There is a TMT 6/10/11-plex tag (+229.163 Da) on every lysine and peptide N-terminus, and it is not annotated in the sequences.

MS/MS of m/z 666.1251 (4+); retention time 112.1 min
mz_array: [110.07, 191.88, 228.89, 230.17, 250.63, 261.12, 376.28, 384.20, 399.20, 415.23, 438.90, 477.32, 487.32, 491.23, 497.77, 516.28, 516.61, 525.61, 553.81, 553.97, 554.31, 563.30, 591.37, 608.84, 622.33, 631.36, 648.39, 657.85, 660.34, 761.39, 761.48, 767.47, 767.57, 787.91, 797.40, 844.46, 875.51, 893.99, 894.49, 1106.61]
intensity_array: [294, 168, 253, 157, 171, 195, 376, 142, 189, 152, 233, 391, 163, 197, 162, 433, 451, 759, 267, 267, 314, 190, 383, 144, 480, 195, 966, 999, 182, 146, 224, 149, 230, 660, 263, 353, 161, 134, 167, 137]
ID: DDISHPVIHAPYIVNLGNTK
Confidence: 0.99
Mass error: +0.8 ppm
Intensity explained: 74%
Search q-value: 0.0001
Taxon: Lacticaseibacillus rhamnosus
Neutral mass: 2660.471 Da
Order taken from the database: D1-S4, P6-I8, P11-Y12
Marked peaks:
376.28 y1
477.32 y2
591.37 y3
648.39 y4
761.48 y5
875.51 y6
660.34 b4
797.40 b5
399.20 b5²⁺
1106.61 b8
553.81 b8²⁺
622.33 b9²⁺
415.23 b9³⁺
657.85 b10²⁺
438.90 b10³⁺
787.91 b12²⁺
525.61 b12³⁺
844.46 b13²⁺
563.30 b13³⁺
893.99 b14²⁺
631.36 y4-NH3
261.12 internal PY
110.07 immonium H
230.17 cleaved tag
554.31 b8²⁺ iso1
894.49 b14²⁺ iso1

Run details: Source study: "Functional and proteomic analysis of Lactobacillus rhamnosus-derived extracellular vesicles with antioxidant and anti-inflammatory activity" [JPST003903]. Material from Lacticaseibacillus rhamnosus was analysed. Vesicles lysed in 8 M urea, reduced with DTT, alkylated with iodoacetamide, trypsin digested, C18 desalted, TMT 6-plex labelled and pooled; nano-LC on PepMap C18 50 cm, 180 min gradient, Orbitrap Exploris 480. Sample conditions: strain: BS-Pro-8 (KCTC 15876BP); material: bacterial vesicles (extracellular vesicles and cell-derived vesicles, pooled); method: TMT 6-plex, nano-LC C18, Orbitrap Exploris 480; tmt channels: extracellular vesicles and cell-derived vesicles. The digest was prepared with trypsin. Fragmentation was done with HCD.